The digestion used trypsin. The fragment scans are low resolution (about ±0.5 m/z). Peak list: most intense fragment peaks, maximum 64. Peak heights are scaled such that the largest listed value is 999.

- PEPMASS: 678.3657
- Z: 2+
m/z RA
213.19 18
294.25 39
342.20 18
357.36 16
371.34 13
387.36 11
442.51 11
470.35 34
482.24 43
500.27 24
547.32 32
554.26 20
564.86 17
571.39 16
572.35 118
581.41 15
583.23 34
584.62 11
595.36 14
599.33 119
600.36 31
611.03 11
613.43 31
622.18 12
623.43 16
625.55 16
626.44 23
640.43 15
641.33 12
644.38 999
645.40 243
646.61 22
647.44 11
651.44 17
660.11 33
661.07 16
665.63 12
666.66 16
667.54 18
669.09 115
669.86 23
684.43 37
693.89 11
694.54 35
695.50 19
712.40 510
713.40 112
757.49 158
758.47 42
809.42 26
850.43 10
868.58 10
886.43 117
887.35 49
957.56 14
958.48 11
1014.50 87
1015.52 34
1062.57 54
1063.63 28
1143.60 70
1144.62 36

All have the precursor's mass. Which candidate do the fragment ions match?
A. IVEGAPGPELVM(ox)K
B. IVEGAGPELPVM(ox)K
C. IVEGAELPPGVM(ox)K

IVEGAELPPGVM(ox)K, option C.

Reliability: 99%
Fragment ions: 644.38 is y6; 712.40 is b7; 645.40 is y6 13C; 757.49 is y7; 599.33 is b6; 572.35 is y11(2+); 886.43 is y8; 713.40 is b7 13C; 1014.50 is y10; 1143.60 is y11; 1062.57 is b11; 887.35 is y8 13C; 758.47 is y7 13C; 294.25 is y2; 684.43 is a7; 1144.62 is y11 13C; 694.54 is b7-H2O; 1015.52 is y10 13C; 470.35 is b5; 547.32 is y5; 600.36 is b6 13C; 1063.63 is b11 13C; 809.42 is b8; 626.44 is y6-H2O; 695.50 is b7-H2O 13C